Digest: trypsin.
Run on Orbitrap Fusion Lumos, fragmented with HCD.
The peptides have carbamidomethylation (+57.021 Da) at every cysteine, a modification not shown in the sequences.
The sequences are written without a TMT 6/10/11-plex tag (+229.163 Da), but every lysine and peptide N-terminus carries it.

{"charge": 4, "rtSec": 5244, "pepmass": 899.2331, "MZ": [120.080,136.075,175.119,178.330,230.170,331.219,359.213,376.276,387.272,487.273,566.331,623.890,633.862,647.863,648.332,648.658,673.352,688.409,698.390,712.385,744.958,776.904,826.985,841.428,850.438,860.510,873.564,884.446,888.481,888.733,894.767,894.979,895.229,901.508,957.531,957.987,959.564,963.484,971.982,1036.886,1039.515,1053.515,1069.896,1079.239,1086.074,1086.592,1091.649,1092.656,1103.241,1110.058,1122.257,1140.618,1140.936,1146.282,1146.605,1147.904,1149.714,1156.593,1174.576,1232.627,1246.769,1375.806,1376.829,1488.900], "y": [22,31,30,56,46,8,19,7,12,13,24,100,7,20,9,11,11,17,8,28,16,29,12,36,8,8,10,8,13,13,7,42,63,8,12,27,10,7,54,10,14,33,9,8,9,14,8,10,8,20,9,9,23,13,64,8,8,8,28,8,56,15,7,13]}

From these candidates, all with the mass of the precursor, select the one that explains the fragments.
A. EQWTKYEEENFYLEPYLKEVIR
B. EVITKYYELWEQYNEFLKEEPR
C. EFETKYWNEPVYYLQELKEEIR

Option A. Series b and y, matched ions: 26 for A, 5 for B and 4 for C.

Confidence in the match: 99%
Matched peaks:
120.080,F immonium
136.075,Y immonium
175.119,y1
230.170,cleaved tag
331.219,a1
359.213,b1
387.272,y3
487.273,b2
566.331,b5++
623.890,y8++
647.863,b6++
673.352,b3
688.409,y9++
712.385,b7++
744.958,y10++
776.904,b8++
841.428,b9++
860.510,PYLKE internal
873.564,y5
894.979,parent-NH3++++
895.229,parent-NH3++++ 13C
971.982,b11++
1053.515,b12++
1069.896,b19+++
1079.239,y21+++
1086.074,y15++
1110.058,b13++
1140.618,b21+++
1149.714,y7
1174.576,b14++
1246.769,y8
1375.806,y9
1488.900,y10